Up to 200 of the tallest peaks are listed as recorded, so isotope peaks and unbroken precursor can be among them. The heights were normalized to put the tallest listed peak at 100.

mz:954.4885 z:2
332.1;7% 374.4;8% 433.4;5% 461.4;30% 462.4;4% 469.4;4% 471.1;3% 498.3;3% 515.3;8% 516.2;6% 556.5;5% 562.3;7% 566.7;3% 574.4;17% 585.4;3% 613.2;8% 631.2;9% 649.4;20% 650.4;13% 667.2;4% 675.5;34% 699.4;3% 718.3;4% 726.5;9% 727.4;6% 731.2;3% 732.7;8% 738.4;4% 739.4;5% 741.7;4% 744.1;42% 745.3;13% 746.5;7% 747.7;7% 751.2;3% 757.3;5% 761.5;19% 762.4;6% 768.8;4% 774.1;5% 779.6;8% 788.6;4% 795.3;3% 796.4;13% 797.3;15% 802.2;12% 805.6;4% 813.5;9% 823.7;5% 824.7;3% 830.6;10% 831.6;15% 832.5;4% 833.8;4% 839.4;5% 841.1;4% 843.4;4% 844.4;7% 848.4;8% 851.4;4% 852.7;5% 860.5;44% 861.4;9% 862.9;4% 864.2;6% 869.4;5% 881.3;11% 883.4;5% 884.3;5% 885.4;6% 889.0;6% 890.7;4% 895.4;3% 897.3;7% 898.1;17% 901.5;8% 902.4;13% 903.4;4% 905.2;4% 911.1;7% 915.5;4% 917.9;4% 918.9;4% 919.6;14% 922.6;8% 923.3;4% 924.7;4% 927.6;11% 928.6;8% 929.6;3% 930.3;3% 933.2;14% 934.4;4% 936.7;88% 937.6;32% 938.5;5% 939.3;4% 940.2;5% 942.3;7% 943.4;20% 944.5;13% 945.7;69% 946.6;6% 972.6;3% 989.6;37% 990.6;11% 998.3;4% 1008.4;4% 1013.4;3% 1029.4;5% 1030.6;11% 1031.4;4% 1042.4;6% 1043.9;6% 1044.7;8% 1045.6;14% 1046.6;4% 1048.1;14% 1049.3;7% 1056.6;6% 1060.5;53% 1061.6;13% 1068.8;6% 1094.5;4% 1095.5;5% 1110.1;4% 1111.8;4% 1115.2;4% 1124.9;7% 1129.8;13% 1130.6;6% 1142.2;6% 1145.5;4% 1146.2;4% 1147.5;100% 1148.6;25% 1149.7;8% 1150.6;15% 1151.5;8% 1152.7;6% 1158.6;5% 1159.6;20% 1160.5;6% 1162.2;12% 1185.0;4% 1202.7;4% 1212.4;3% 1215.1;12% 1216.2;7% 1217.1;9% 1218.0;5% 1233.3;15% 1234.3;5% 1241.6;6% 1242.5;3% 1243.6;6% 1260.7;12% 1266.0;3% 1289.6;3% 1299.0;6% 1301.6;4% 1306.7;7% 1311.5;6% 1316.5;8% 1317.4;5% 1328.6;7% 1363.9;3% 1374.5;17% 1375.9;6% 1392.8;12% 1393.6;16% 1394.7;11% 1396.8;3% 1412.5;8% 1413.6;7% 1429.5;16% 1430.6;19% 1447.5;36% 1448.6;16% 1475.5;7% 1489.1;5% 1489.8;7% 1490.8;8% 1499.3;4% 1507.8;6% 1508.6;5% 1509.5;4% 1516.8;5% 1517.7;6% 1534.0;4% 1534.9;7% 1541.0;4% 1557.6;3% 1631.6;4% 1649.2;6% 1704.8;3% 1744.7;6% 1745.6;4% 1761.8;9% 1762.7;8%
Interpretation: GFTLDNLSAENATLSNLK (very high)
PTMs: none
Calculated mass: 1906.9636 Da
Matched peaks: y(3) 374.4 | y(4) 461.4 | y(5) 574.4 | y(6) 675.5 | y(8) 860.5 | y(9) 989.6 | y(10) 1060.5 | y(11) 1147.5 | y(12) 1260.7 | y(13) 1374.5 | y(14) 1489.8 | y(15)++ 802.2 | b(7) 761.5 | b(8) 848.4 | b(9) 919.6 | b(14) 1447.5 | b(15) 1534.9 | b(17) 1761.8 | b(6)-NH3 631.2 | b(8)-H2O 830.6 | b(8)-NH3 831.6 | b(9)-H2O 901.5 | b(9)-NH3 902.4 | b(10)-H2O 1030.6 | b(14)-NH3 1430.6 | b(15)-H2O 1516.8 | b(15)-NH3 1517.7 | prec-H2O++ 945.7 | y(4) M+1 462.4 | b(7) M+1 762.4 | b(8)-NH3 M+1 832.5 | y(8) M+1 861.4 | b(9)-NH3 M+1 903.4 | y(9) M+1 990.6 | y(10) M+1 1061.6 | y(11) M+1 1148.6 | b(14) M+1 1448.6 | b(17) M+1 1762.7

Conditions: Species in the dataset: Bathymodiolus thermophilus and Bathymodiolus azoricus. Sample details: material: gill tissue. Digestion of the proteins employed trypsin. MS2 resolution: low (0.5 m/z tolerance).